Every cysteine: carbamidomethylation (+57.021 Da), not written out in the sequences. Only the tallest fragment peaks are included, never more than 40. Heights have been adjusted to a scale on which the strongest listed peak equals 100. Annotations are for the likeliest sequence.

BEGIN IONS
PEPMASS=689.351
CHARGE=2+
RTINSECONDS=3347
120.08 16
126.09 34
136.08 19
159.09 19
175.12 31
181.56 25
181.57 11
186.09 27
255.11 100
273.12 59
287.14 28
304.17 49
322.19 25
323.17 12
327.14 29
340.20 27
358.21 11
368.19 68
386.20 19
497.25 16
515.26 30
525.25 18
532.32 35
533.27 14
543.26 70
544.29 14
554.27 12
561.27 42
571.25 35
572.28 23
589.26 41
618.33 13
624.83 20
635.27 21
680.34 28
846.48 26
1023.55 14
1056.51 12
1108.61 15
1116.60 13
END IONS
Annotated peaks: 561.27 y4-18, 175.12 y1, 680.34 precursor-18(2+), 322.19 y2, 624.83 y9(2+), 159.09 Imm-W, 120.08 Imm-F, 1056.51 b8
Match: ERDWVLQEFR
Reliability: highly likely
Could also be: none
Elemental formula: C62H92N18O18 | Theoretical neutral mass: 1376.6837 Da | Explained intensity: 17% | Cleavages seen: 3 of 9 | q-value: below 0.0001 | Measured neutral mass: 1376.687 Da | Order not shown by the fragments: R2-E8

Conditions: The origin of the sample is Saccharomyces cerevisiae. Recorded for this sample: material: cells; medium: medium lacking leucine and uracil. Proteins were cut into peptides with trypsin. Measured on Orbitrap Eclipse (HCD).